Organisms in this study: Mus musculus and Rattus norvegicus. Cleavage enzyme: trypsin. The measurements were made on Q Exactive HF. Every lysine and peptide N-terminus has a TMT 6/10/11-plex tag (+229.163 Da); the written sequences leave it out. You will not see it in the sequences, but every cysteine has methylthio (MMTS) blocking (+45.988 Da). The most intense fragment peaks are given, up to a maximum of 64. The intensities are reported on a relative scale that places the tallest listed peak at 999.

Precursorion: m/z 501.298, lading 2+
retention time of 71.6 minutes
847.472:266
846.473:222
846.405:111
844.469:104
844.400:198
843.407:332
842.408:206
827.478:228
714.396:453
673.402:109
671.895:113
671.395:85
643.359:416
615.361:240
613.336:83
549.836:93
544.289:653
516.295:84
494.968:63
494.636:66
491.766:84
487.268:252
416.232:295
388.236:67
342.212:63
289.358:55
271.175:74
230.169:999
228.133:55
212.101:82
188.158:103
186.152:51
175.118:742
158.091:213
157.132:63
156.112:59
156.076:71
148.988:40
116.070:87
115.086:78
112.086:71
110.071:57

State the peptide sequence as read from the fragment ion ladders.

The precursor at m/z 501.298 with charge 2+ has a neutral mass of 1000.581 Da.

b ladder as read from the N-terminus, with a proton (1.007) as the base:
b? 416.232: +415.225 = maybe W, or A + D, or E + G, after taking off the terminal +229.16; order not shown
b? 487.268: +71.036 = A
b? 544.289: +57.021 = G
b? 643.359: +99.070 = V
b? 714.396: +71.037 = A
b? 827.478: +113.082 = L/I
Gap between the last b ion and the whole peptide (MH+, less water): 156.10 = R

That gives [gap 415.225]AGVALR; these steps do not settle the rest. Read L as L or I.

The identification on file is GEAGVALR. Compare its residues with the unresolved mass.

415.225 Da is [TMT6plex]-GE, whose residues add up to 415.227.
The peptide's calculated mass is 1000.587 Da.

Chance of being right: 98%
Annotation:
112.086,imm R-NH3
158.091,y1-NH3
175.118,y1
228.133,internal-AGV
230.169,tag ion
271.175,y2-NH3
342.212,y3-NH3
388.236,a2
416.232,b2
487.268,b3
516.295,a4
544.289,b4
615.361,a5
643.359,b5
714.396,b6
827.478,b7